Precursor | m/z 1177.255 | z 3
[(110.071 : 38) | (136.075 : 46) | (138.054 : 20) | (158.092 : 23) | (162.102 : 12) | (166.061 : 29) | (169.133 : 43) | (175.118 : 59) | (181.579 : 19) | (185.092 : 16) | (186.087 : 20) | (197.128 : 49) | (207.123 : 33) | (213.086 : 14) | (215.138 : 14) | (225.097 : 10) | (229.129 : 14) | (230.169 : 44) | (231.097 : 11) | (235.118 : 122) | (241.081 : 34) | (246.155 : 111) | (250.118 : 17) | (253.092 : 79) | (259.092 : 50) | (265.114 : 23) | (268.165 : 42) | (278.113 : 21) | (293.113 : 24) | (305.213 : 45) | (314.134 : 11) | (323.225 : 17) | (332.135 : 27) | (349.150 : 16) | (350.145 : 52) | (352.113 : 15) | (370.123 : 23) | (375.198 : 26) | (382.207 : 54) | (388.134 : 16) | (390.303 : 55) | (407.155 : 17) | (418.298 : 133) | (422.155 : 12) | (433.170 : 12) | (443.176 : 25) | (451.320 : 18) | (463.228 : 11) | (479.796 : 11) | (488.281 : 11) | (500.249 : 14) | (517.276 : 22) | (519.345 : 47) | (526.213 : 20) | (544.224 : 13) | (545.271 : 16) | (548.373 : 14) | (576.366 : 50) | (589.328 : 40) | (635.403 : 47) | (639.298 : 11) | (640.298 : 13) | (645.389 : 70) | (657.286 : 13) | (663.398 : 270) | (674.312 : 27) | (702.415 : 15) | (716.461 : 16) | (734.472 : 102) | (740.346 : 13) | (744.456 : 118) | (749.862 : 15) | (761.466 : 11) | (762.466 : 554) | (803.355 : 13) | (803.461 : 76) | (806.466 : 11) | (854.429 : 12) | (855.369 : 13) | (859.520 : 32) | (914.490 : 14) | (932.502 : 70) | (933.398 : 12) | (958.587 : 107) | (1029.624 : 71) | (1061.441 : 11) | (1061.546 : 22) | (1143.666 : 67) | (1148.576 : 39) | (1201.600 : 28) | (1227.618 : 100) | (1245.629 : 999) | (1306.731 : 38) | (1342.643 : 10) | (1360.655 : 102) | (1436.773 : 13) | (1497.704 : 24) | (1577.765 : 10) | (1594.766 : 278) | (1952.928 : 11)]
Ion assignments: 110.071 Imm-H; 136.075 Imm-Y; 158.092 y1-NH3; 169.133 int VP-CO; 175.118 y1; 185.092 int PS; 186.087 int AN; 197.128 int VP; 207.123 int PH-CO; 213.086 int DP; 215.138 int TL; 225.097 int HD-CO; 229.129 y2-NH3; 231.097 int ET; 235.118 int PH; 241.081 int EE-H2O; 246.155 y2; 250.118 int NY-CO; 253.092 int HD; 259.092 int EE; 268.165 int PVA; 278.113 int NY; 293.113 int YE; 305.213 tag ion; 314.134 int PSE; 349.150 int ANY; 350.145 int PHD; 370.123 int EEE-H2O; 375.198 y3; 382.207 int PVAN; 388.134 int EEE; 390.303 a1; 407.155 int NYE; 418.298 b1; 422.155 int YEE; 443.176 int PSEE; 463.228 int LPHD; 488.281 y4; 519.345 b2; 544.224 int PSEET; 545.271 int PVANY; 548.373 a3; 576.366 b3; 589.328 y5; 635.403 a4; 645.389 b4-H2O; 663.398 b4; 674.312 int PVANYE; 702.415 y6; 734.472 a5; 744.456 b5-H2O; 762.466 b5; 803.461 y7; 854.429 y15++; 859.520 b6; 914.490 y8-H2O; 932.502 y8; 958.587 b7; 1029.624 b8; 1061.546 y9; 1143.666 b9; 1148.576 y10; 1227.618 y11-H2O; 1245.629 y11; 1306.731 b10; 1342.643 y12-H2O; 1360.655 y12; 1497.704 y13; 1594.766 y14
Top hit: [TMTpro]-LTGSVPVANYEEEELPHDPSEETLTIEAR
Confidence in the match: 99%
Next best: none found
PTMs: a TMTpro tag on the N-terminus | Formula: C147[13C]7H242N36[15N]2O56 | Calculated monoisotopic mass: 3528.7432 Da | Matched intensity: 90% | Cleavages seen: 25 of 28 | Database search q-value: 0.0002 | Order not fixed by the main ion series: none

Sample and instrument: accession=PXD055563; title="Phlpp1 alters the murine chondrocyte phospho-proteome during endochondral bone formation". The sample was taken from Mus musculus. Conditions of this sample: material: chondrocytes; extract: total protein (unenriched); fraction: 03. Proteins were cut into peptides with trypsin. The mass spectrometer used for acquisition was Orbitrap Fusion Lumos.